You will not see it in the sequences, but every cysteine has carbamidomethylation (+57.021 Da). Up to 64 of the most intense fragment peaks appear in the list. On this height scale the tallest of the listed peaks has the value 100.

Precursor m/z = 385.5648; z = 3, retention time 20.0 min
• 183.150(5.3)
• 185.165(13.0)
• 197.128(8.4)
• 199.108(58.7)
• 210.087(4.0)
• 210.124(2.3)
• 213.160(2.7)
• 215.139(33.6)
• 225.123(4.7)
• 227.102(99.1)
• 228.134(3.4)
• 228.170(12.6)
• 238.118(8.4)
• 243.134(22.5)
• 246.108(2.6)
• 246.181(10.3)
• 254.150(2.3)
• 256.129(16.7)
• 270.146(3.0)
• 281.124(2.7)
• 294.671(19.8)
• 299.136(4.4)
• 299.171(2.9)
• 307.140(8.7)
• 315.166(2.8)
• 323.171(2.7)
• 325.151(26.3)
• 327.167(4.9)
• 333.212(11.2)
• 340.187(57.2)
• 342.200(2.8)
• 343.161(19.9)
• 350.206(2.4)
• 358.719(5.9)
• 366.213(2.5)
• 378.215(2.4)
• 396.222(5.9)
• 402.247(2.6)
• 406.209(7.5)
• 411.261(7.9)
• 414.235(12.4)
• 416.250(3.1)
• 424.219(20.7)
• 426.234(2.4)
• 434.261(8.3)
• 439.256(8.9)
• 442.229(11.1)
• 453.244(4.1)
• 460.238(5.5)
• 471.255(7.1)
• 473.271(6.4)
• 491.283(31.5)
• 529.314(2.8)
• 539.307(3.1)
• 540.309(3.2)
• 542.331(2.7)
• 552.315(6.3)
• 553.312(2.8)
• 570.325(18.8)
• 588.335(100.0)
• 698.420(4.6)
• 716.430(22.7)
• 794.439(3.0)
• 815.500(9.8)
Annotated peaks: y2 +VK (246.181), y3 +S (333.212), y4 +T (434.261), y5 +G (491.283), y6 +P (588.335), y6²⁺ (294.671), y7 +K (716.430), y7²⁺ (358.719), y8 +V (815.500), y10²⁺ +EL (529.314), b2 +PE (227.102), b3 +L (340.187), b4 +V (439.256), y2-H2O (228.170), y4-H2O (416.250), y5-H2O (473.271), y6-H2O (570.325), y7-H2O (698.420), y7-NH3²⁺ (350.206), a2 (199.108), a4 (411.261), internal LV-CO (185.165), internal LV (213.160), internal EL-CO (215.139), internal EL-H2O (225.123), internal PGT-H2O (238.118), internal EL (243.134), internal GTS (246.108), internal PGT (256.129), internal ELV (342.200), internal PGTS (343.161), internal PGTSV (442.229)
Ranking:
  PELVKPGTSVK	99%
Mods: none
Formula: C52H91N13O16
Precursor error: +1.6 ppm
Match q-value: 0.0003
Neutral mass: 1153.673 Da

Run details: The protein sample was treated with trypsin for digestion. Tandem mass spectra were obtained on Q Exactive by means of HCD fragmentation.